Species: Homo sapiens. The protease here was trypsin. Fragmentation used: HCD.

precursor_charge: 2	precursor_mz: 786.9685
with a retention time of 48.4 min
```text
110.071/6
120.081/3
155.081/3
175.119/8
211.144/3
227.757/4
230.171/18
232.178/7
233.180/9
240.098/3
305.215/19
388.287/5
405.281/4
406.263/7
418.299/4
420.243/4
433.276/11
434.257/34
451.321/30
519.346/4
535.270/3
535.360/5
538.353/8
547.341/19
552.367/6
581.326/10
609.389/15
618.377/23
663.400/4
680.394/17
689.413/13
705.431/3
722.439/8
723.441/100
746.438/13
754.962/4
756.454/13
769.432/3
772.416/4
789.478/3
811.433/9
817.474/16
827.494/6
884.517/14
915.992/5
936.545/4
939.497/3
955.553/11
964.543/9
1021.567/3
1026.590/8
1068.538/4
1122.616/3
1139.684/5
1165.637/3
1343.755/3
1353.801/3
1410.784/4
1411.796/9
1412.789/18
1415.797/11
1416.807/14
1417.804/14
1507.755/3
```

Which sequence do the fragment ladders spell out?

Since the precursor at m/z 786.9685 has charge 2+, its neutral mass is 1571.922 Da.

From a start of water plus a proton (19.018), the y ions read from the C-terminal end:
y1 451.321: +432.303 = K(+304.21)
y2 552.367: +101.046 = T
y3 609.389: +57.022 = G
y4 756.454: +147.065 = F
y5 827.494: +71.040 = A
y6 884.517: +57.023 = G
y7 955.553: +71.036 = A
y8 1026.590: +71.037 = A
y9 1139.684: +113.094 = L/I
Spacing between the final y ion and MH+: 433.25 = E with the terminal +304.21

b ions: N-terminus first, starting mass one proton (1.007):
b1 434.257: +433.250 = E with the terminal +304.21
b2 547.341: +113.084 = L/I
b3 618.377: +71.036 = A
b4 689.413: +71.036 = A
b5 746.438: +57.025 = G
b6 817.474: +71.036 = A
b7 964.543: +147.069 = F
b8 1021.567: +57.024 = G
b9 1122.616: +101.049 = T
Delta (MH+ - H2O - last b): 432.30 = K(+304.21)

So the match is [TMTpro]-ELAAGAFGTK[TMTpro], and its mass works out to 1571.917 Da. The steps do not tell L from I, so the letters chosen there are not shown by the ladders.

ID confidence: confident
Peak labels:
ion	m/z
b1	434.257
y1	451.321
b3	618.377
b2	547.341
whole tag	305.215
b6	817.474
y3	609.389
y6	884.517
b5	746.438
y4	756.454
b4	689.413
y7	955.553
b7	964.543
y8	1026.590
a1	406.263
y5	827.494
y2	552.367
y9	1139.684
a7	936.545
a2	519.346
b8	1021.567
a6	789.478
b9	1122.616
F immonium	120.081